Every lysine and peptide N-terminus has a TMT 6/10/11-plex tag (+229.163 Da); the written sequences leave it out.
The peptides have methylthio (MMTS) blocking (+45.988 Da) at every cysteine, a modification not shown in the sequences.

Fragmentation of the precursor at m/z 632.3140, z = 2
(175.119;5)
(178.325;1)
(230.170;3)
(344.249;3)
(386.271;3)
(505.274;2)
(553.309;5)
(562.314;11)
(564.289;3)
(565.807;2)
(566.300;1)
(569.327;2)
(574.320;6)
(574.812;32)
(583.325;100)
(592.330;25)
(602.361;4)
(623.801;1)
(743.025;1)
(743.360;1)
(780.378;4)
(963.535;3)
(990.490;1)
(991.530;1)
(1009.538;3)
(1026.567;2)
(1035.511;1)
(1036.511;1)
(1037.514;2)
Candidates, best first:
  RFS(ph)GGFGAR	0.65
Explained peaks: 175.119 = y1 | 230.170 = whole tag | 386.271 = b1 | 564.289 = y6 | 583.325 = prec-H3PO4 2+ | 602.361 = b3-H3PO4 | 623.801 = prec-NH3 2+ | 780.378 = y8-H3PO4 | 991.530 = b8-H3PO4

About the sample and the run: The biological material was derived from Mus musculus. Conditions of this sample: strain: C57BL/6J; material: quadriceps muscle; extract: TiO2 phosphopeptide enrichment (acetyl-lysine flow-through); sex: male; mixed groups: young, aged, aged + Corylin, pooled reference. Peptides were produced with trypsin as the protease. The spectra were recorded on Orbitrap Fusion Lumos.